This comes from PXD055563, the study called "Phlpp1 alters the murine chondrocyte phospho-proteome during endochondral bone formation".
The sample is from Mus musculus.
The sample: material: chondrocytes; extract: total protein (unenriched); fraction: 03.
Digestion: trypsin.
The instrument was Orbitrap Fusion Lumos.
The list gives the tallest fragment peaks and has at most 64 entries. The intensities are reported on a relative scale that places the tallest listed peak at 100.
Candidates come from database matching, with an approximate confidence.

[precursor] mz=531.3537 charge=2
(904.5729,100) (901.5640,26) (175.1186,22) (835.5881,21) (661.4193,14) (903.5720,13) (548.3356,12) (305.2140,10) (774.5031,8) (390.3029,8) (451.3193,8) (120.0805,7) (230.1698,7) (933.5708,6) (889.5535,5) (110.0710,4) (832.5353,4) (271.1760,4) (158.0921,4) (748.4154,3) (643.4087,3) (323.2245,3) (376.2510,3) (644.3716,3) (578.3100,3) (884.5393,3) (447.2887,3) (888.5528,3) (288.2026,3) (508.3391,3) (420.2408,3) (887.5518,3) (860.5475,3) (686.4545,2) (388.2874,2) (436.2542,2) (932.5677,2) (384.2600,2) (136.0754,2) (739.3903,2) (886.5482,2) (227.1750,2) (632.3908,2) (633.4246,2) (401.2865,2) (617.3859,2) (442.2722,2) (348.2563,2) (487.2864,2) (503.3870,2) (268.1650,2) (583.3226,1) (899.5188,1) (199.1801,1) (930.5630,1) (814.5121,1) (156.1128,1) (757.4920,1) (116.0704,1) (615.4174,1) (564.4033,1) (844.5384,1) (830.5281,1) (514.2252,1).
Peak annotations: 175.1186 (y_1), 288.2026 (y_2), 401.2865 (y_3), 615.4174 (y_5), 686.4545 (y_6), 376.2510 (b_1), 447.2887 (b_2), 548.3356 (b_3), 661.4193 (b_4), 774.5031 (b_5), 158.0921 (y_1-NH3), 271.1760 (y_2-NH3), 384.2600 (y_3-NH3), 643.4087 (b_4-H2O), 348.2563 (a_1), 633.4246 (a_4), 305.2140 (whole tag)
Peptide call: [TMTpro]-AATIILR
Confidence in the match: fairly high, 85%
Runners-up: [TMTpro]-AALTIIR [very low, 10%]
Mods: a TMTpro tag on the N-terminus
Theoretical neutral mass: 1060.6929 Da
Precursor mass error: -0.1 ppm
Intensity explained: 26%
Cleavages seen: 6 of 6
From protein: Rap guanine nucleotide exchange factor 3 (Rapgef3, Q8VCC8)
Protein positions: 322-328
Organism: Mus musculus
Observed mass: 1060.693 Da
Stretches of unproven order: none